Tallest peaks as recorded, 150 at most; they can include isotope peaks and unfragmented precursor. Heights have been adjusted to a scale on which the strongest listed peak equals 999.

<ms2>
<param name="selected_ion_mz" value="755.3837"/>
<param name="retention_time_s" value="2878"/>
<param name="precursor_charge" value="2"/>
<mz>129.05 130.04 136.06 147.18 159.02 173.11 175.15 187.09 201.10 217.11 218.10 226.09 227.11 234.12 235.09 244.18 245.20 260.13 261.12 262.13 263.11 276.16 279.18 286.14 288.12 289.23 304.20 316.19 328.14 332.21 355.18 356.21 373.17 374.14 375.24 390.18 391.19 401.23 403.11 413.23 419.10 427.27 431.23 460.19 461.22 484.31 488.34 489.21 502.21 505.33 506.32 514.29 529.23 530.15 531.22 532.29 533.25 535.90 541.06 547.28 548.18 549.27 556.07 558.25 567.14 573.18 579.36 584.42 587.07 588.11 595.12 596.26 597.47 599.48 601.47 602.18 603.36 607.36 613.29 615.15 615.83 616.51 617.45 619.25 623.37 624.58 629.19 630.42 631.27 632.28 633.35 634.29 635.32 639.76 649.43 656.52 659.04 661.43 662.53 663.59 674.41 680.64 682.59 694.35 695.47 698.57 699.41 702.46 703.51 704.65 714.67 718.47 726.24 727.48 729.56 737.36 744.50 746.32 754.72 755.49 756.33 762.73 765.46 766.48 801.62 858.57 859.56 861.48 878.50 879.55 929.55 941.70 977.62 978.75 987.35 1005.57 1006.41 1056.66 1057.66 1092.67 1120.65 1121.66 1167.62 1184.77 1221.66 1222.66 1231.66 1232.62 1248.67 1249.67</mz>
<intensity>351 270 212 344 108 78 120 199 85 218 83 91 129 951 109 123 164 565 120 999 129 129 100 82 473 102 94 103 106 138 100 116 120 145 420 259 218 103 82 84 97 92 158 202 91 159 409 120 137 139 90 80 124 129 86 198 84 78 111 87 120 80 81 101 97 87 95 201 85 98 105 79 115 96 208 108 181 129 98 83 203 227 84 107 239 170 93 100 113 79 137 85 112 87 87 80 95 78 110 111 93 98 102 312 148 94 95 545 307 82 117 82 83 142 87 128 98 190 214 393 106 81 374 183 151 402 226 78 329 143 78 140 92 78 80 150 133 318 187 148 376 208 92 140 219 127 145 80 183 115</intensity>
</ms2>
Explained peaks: y1-H2O (129.05) | y1 (147.18) | a2 (234.12) | y2-H2O or b2-H2O (244.18) | b2-NH3 or y2-NH3 (245.20) | y2 or b2 (262.13) | b3-NH3 (373.17) | y3 (375.24) | b3 (390.18) | y4 (488.34) | y4 iso1 (489.21) | y5-NH3 (584.42) | y5 (601.47) | b5-NH3 (635.32) | y6 (702.46) | y6 iso1 (703.51) | parent-H2O²⁺ (746.32) | y7 (801.62) | y8 (858.57) | y8 iso1 (859.56) | y9 (1005.57) | y10 (1120.65) | y10 iso1 (1121.66) | b11-NH3 or y11-NH3 (1231.66) | y11 or b11 (1248.67)
Peptide: NFQDM[+15.9949]GVTLLIDK - 99%
Elemental formula: C66H108N16O22S
Calculated monoisotopic mass: 1508.7545 Da
From protein: Extracellular solute-binding protein family 1 (Ccel_2997, B8I8V9)
Position in protein: 378-390
Measured neutral mass: 1508.753 Da
Order taken from the database: N1-Q3, I11-D12

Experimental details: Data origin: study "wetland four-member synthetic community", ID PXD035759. Experimental condition: organism: Ruminiclostridium cellulolyticum + Desulfovibrio vulgaris + Methanospirillum hungatei + Methanosaeta concilii; strain: H10 + Hildenborough + JF-1 + GP6; material: cells (quad-culture cell pellet); medium: modified VM medium with 10 g/L cellulose. Proteolytic enzyme: trypsin. Instrument and fragmentation method: LTQ Orbitrap Elite, HCD. Fragment masses are of low resolution, good to about 0.5 m/z.